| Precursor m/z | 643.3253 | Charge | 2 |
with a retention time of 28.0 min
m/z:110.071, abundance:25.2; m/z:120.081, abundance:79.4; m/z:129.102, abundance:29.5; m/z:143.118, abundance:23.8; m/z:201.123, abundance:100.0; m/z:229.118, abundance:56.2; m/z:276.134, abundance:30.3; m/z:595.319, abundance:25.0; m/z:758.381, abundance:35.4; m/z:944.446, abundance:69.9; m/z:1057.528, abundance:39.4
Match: DLLGEYGYSLR
Confidence in the match: 90%
Formula: C58H88N14O19
Monoisotopic mass: 1284.6350 Da
Matched intensity: 63%
Bond coverage: 4 of 10
Observed mass: 1284.636 Da
What each peak is: 595.319: y5, 758.381: y6, 944.446: y8, 1057.528: y9, 229.118: b2, 201.123: a2

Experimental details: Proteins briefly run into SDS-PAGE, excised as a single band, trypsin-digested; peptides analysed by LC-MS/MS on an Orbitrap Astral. Recorded for this sample: material: biological traces on historical clothing; extract: SDS-PAGE single band, trypsin digest. Peptides were produced with trypsin as the protease. Measured on Orbitrap Astral.